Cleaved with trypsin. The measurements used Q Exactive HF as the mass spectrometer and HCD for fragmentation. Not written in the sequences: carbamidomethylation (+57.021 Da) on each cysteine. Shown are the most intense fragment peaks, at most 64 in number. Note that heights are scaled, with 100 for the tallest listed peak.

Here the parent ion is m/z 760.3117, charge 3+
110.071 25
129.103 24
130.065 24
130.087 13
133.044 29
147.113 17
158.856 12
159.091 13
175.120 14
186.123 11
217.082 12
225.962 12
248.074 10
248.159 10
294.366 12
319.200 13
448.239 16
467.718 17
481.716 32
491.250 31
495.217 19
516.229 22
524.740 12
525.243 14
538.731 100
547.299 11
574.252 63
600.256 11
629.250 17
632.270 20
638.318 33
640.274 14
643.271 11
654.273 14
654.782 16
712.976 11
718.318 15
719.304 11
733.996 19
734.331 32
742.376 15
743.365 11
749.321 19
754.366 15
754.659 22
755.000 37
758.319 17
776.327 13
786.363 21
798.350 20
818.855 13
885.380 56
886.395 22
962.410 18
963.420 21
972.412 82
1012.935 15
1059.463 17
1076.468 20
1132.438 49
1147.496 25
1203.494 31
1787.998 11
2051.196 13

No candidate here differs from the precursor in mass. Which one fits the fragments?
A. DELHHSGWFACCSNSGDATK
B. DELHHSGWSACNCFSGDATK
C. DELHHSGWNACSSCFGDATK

Chosen: C (DELHHSGWNACSSCFGDATK). Tally of matched b and y ions: 10 for A, 11 for B and 21 for C.

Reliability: 99%
Interpreted peaks: 538.731 b9++ | 972.412 y9 | 574.252 b10++ | 885.380 y8 | 1132.438 y10 | 638.318 y6 | 481.716 b8++ | 491.250 y5 | 1203.494 y11 | 133.044 imm(C(cam)) | 1147.496 b10 | 110.071 imm(H) | 129.103 y1-H2O | 963.420 b8 iso1 | 632.270 b5 | 1076.468 b9 | 798.350 y7 | 495.217 b4 | 962.410 b8 | 758.319 b7-H2O | 147.113 y1 | 654.273 b11++ | 776.327 b7 | 159.091 imm(W) | 319.200 y3 | 130.087 y1-NH3 | 217.082 a2 | 719.304 b6 | 248.159 y2